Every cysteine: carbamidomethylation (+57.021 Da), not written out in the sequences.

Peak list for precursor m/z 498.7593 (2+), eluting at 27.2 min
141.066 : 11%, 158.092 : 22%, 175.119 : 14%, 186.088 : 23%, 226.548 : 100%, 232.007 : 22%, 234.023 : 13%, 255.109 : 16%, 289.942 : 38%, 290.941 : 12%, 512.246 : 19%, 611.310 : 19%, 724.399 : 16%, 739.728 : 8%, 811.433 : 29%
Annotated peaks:
| m/z | ion |
|---|---|
| 811.433 | y7+ |
| 186.088 | b2+ |
| 158.092 | a2+ |
| 512.246 | y4+ |
| 611.310 | y5+ |
| 255.109 | b3-H2O+ |
| 724.399 | y6+ |
| 175.119 | y1+ |
Candidate peptides:
1. NASIVSSYR, 0.99
Modified residues: none | Formula: C42H69N13O15 | Share of listed intensity explained: 44% | Bond coverage: 5 of 8 | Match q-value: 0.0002 | Order taken from the database: N1-A2, S6-Y8

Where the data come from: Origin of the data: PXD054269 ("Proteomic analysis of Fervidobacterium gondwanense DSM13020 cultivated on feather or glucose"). The sample was prepared from Fervidobacterium gondwanense DSM 13020. Sample details: strain: DSM 13020; genome: CP126501. Protease for the digest: trypsin. Instrument = Orbitrap Exploris 480.